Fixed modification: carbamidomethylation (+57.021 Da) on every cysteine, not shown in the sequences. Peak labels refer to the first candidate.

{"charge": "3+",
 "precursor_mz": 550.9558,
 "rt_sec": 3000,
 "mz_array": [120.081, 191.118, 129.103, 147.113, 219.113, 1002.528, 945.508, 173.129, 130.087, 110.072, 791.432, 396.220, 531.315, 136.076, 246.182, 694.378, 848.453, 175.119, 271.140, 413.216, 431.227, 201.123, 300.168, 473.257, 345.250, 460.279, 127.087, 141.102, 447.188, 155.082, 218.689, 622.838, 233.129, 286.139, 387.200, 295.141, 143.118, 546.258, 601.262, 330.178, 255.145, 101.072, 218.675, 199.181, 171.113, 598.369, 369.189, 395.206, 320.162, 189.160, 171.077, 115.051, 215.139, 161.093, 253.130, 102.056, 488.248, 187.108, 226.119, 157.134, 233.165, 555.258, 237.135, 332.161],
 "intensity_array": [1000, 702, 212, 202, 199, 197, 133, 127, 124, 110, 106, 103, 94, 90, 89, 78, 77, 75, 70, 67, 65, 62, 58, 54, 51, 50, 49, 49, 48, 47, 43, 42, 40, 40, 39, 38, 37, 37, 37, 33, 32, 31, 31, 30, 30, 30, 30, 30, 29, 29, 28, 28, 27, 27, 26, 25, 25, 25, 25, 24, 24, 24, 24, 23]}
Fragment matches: Imm-F = 120.081; GP-CO internal = 127.087; y1-H2O = 129.103; y1-NH3 = 130.087; Imm-Y = 136.076; y1 = 147.113; GP internal = 155.082; y3++ = 173.129; a2 = 191.118; b2 = 219.113; y2 = 246.182; ADV internal = 286.139; K(+114.04)G internal = 300.168; b3 = 320.162; SK(+114.04) internal = 330.178; PYA internal = 332.161; y3 = 345.250; SK(+114.04)G-H2O internal = 369.189; SK(+114.04)G internal = 387.200; y7++ = 396.220; TSK(+114.04)-H2O internal = 413.216; TSK(+114.04) internal = 431.227; PYAD internal = 447.188; y4 = 460.279; y9++ = 473.257; TSK(+114.04)G internal = 488.248; y5 = 531.315; PYADV internal = 546.258; PGPYAD internal = 601.262; y11++ = 622.838; y6 = 694.378; y7 = 791.432; y8 = 848.453; y9 = 945.508; y10 = 1002.528
Candidate: AFTSK(+114.04)GPGPYADVVK, probability 0.99
Formula: C75H115N19O23
Explained intensity: 80%
Protein match: Proto-oncogene tyrosine-protein kinase ROS (ROS1, P08922)
Location: 1130-1144
Neutral mass: 1649.846 Da
Residues the ladder does not order: A1-F2

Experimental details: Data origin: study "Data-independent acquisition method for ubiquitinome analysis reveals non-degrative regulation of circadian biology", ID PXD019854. The origin of the sample is Homo sapiens. Conditions of this sample: strain: U2OS; material: cells; treatment: MG132 (proteasome inhibitor); dose: 10 µM; time: 4 h; medium: DMEM with 10% fetal bovine serum; extract: diGly (K-ε-GG) antibody enrichment; fraction: pool P2. Enzyme: trypsin. Spectra from Q Exactive, fragmentation method HCD.